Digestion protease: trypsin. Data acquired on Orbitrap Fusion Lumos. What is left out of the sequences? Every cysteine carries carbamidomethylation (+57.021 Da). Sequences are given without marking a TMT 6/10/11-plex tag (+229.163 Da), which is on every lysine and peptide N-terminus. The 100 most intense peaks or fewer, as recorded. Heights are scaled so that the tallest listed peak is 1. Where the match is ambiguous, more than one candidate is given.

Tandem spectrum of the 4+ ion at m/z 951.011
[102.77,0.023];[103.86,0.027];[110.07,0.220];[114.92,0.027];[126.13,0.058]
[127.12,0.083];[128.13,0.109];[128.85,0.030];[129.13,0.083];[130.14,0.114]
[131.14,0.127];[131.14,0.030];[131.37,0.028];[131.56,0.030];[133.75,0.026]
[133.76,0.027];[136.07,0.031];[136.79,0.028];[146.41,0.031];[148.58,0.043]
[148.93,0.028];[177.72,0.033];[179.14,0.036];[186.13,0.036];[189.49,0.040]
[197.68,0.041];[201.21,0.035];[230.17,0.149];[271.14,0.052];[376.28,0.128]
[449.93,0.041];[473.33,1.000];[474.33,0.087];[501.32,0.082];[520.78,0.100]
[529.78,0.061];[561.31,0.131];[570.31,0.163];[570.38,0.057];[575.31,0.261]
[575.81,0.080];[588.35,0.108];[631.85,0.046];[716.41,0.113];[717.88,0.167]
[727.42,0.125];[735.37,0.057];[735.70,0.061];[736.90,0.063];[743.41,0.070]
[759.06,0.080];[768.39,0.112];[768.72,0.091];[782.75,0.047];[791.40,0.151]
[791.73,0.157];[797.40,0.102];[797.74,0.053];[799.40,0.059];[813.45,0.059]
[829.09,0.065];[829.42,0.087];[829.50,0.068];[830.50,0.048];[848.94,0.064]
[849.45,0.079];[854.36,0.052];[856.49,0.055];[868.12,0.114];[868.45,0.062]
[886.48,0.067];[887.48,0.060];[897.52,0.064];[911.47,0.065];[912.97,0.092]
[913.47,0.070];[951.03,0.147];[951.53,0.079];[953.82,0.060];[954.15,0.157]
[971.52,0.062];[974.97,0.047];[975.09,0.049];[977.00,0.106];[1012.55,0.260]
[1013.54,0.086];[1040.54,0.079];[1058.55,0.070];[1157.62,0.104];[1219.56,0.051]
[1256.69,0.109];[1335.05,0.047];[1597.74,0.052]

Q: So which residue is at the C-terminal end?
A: Lysine, K.

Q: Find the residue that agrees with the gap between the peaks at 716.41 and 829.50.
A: Between the peaks lies a gap of 113.09, matching leucine or isoleucine (L/I), for which the residue mass is 113.08.

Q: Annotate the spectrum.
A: 376.28 [y1], 473.33 [y2], 588.35 [y3], 716.41 [y4], 829.50 [y5], 856.49 [y14++], 501.32 [b3], 727.42 [b5], 897.52 [b7], 1012.55 [b8], 575.31 [b9++], 631.85 [b10++], 717.88 [b12++], 799.40 [b13++], 848.94 [b14++], 912.97 [b15++], 977.00 [b16++], 735.37 [b19+++], 768.39 [b20+++], 797.40 [b21+++], 868.12 [b23+++], 953.82 [b25+++], 110.07 [immonium H], 136.07 [immonium Y], 230.17 [cleaved tag], 126.13 [reporter], 127.12 [reporter], 128.13 [reporter], 129.13 [reporter], 130.14 [reporter], 131.14 [reporter], 131.14 [reporter], 474.33 [y2 isotope], 575.81 [b9++ isotope], 735.70 [b19+++ isotope], 768.72 [b20+++ isotope], 797.74 [b21+++ isotope], 830.50 [y5 isotope], 868.45 [b23+++ isotope], 913.47 [b15++ isotope], 954.15 [b25+++ isotope]

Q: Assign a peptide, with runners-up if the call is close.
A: GLTPEVADHIGDYVQQHGGVSLVEQLLQDPK 0.99